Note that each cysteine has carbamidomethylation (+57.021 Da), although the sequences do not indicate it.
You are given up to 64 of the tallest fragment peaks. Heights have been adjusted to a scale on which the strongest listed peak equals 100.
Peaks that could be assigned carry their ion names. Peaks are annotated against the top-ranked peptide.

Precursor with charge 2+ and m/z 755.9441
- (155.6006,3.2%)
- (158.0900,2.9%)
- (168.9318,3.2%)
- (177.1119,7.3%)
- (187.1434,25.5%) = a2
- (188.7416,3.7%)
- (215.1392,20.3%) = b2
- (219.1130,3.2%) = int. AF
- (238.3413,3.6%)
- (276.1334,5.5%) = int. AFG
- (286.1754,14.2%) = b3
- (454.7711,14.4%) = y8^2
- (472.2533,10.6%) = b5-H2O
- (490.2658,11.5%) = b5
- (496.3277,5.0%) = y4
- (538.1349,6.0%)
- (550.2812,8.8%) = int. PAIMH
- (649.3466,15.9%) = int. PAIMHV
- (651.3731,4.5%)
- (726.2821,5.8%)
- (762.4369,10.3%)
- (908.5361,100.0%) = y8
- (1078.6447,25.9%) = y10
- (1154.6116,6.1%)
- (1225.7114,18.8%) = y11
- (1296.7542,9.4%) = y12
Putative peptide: TLAFGIPAIMHVLK
Match probability: 90%
Could also be: nothing close
Modified residues: none
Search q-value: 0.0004
Observed mass: 1509.874 Da
Residues the ladder does not order: T1-L2, P7-M10, H11-K14

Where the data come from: The sample was sourced from Arabidopsis thaliana. GSrhino tag affinity purification on IgG magnetic beads from total protein extracts (some with DSP cross-linking or digitonin, or TAP), on-bead or in-solution Trypsin/Lys-C digestion, label-free LC-MS/MS on LTQ Orbitrap Velos or Q Exactive. The digesting enzyme was trypsin.